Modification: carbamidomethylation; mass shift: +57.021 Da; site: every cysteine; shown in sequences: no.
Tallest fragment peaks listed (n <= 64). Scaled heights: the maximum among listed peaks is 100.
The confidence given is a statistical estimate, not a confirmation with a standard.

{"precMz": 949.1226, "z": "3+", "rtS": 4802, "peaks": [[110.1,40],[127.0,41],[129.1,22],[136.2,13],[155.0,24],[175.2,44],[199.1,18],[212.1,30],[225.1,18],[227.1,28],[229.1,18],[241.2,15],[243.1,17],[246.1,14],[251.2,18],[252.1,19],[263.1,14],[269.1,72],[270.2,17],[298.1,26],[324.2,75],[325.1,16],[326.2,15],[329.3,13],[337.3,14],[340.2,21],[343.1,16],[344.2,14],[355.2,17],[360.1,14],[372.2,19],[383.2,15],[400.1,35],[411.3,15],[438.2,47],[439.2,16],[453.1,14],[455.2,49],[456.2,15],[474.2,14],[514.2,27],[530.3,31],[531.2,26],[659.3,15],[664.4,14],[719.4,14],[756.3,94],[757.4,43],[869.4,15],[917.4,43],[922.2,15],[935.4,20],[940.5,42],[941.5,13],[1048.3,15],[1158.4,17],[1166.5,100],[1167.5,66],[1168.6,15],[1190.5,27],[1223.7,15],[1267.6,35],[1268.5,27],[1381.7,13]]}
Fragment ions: {"175.2": "y1", "530.3": "y4", "659.3": "y5", "756.3": "y6", "869.4": "y7", "940.5": "y8", "1166.5": "y10", "1267.6": "y11", "922.2": "y16²⁺", "1223.7": "y21²⁺", "155.0": "b2", "269.1": "b3", "400.1": "b4", "252.1": "b3-NH3", "514.2": "b5-NH3", "127.0": "a2", "1158.4": "b21²⁺ or y20²⁺", "110.1": "imm. H", "757.4": "y6 iso1", "941.5": "y8 iso1", "1167.5": "y10 iso1", "1268.5": "y11 iso1"}
Possible sequences:
* GPNMMIDEDTHSHLTPEAIPELLER | 99%
Precursor error: +1.3 ppm
Bonds covered: 12 of 24
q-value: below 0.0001
Observed mass: 2844.346 Da

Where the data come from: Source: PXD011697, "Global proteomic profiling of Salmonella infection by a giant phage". Species of origin: Salmonella phage SPN3US. Conditions of this sample: material: cells; medium: M9CA medium with glucose. The proteins had been digested by trypsin. Spectra from Orbitrap Fusion Lumos. Expect fragment mass errors of up to 0.5 m/z.